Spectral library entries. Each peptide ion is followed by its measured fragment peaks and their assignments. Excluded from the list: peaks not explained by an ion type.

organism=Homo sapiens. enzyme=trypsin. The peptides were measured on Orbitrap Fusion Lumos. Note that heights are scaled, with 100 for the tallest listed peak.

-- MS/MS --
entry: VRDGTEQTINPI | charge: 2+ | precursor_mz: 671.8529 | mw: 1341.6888
|mass/charge|Height|Ion|
|:---|:---|:---|
|101.072|6|imm(Q)|
|212.103|6|internal-NP|
|228.134|6|internal-IN|
|229.155|100|y2|
|325.187|6|y3-H2O|
|326.172|8|y3-NH3|
|343.199|15|y3|
|435.211|8|b8-H2O 2+|
|444.215|6|b8 2+|
|658.316|8|b6|
|786.378|9|b7|
|859.430|6|a8|
|869.413|11|b8-H2O|
|887.423|18|b8|
|972.513|22|y9|
|982.508|3|b9-H2O|
|983.492|3|b9-NH3|
|1000.509|26|b9|
|1086.556|15|a10|
|1096.530|3|b10-H2O|
|1097.526|9|b10-NH3|
|1114.552|81|b10|
Estimated confidence: 0.99

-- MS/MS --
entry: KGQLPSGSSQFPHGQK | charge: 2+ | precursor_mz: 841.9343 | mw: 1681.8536
|mass/charge|Height|Ion|
|:---|:---|:---|
|101.071|8|imm(Q)|
|110.072|42|imm(H)|
|129.102|32|y1-H2O|
|147.113|11|y1|
|167.093|22|internal-HG-CO|
|186.089|13|internal-GQ|
|186.124|10|b2|
|195.088|100|internal-HG|
|216.098|11|internal-SQ|
|235.120|9|internal-PH|
|296.172|7|b3-H2O|
|297.155|15|b3-NH3|
|299.173|10|internal-GQL|
|314.181|13|b3|
|332.193|27|y3|
|399.272|30|a4|
|410.244|13|b4-NH3|
|427.266|36|b4|
|469.252|13|y4|
|566.305|54|y5|
|713.373|11|y6|
|824.408|25|y7-NH3|
|833.422|17|prec-NH3 2+|
|928.459|8|y8|
|1117.568|15|b11|
|1159.552|7|y11|
|1196.617|12|b12-H2O|
|1238.600|9|y12-H2O|
|1239.599|11|y12-H2O isotope|
|1256.601|81|y12|
Estimated confidence: 0.99

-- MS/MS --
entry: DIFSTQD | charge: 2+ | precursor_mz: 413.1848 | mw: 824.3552
|mass/charge|Height|Ion|
|:---|:---|:---|
|101.072|8|imm(Q)|
|116.035|5|y1-H2O|
|120.081|21|imm(F)|
|134.045|29|y1|
|171.077|2|internal-ST-H2O|
|189.086|2|internal-ST|
|201.124|100|a2|
|207.113|4|internal-FS-CO|
|212.104|5|internal-TQ-H2O|
|217.098|4|internal-FS-H2O|
|229.119|30|b2|
|230.115|10|internal-TQ|
|235.108|7|internal-FS|
|244.094|9|y2-H2O|
|245.077|25|y2-NH3|
|261.161|1|internal-IF|
|262.104|7|y2|
|345.141|3|y3-H2O|
|346.125|3|y3-NH3|
|358.178|2|b3-H2O|
|363.152|3|y3|
|376.188|8|b3|
|445.210|4|b4-H2O|
|463.219|2|b4|
|546.262|1|b5-H2O|
Estimated confidence: 0.95

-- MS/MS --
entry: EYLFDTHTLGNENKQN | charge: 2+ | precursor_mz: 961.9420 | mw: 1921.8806
|mass/charge|Height|Ion|
|:---|:---|:---|
|120.081|9|imm(F)|
|136.076|13|imm(Y)|
|239.111|9|internal-TH|
|243.108|30|y2-H2O|
|244.092|33|y2-NH3|
|261.119|25|y2|
|265.119|78|a2|
|275.103|16|b2-H2O|
|277.154|8|internal-YL|
|293.114|100|b2|
|388.187|19|b3-H2O|
|389.214|20|y3|
|406.197|24|b3|
|503.259|17|y4|
|619.794|11|y11-NH3 2+|
|751.332|17|b6-H2O|
|786.338|17|y7-NH3|
|803.373|11|y7|
|878.408|18|a7|
|886.910|17|b15-H2O 2+|
|888.400|10|b7-H2O|
|899.421|13|y8-NH3|
|906.404|13|b7|
|953.438|21|prec-NH3 2+|
|989.421|13|b8-H2O|
|1000.477|13|y9-NH3|
|1007.446|21|b8|
|1102.528|11|b9-H2O|
|1120.519|16|b9|
|1137.542|12|y10-NH3|
|1154.555|14|y10|
|1238.572|11|y11-NH3|
|1255.596|13|y11|
|1370.629|12|y12|
|1534.677|13|b13|
Estimated confidence: 0.90

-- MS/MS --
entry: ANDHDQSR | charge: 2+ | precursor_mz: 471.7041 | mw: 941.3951
|mass/charge|Height|Ion|
|:---|:---|:---|
|110.071|38|imm(H)|
|158.092|51|a2|
|175.119|44|y1|
|186.088|39|b2|
|321.651|79|y5 2+|
|379.164|56|y6 2+|
|390.208|49|y3|
|427.673|58|y7-NH3 2+|
|505.237|100|y4|
|642.293|76|y5|
|757.318|43|y6|
Estimated confidence: 0.99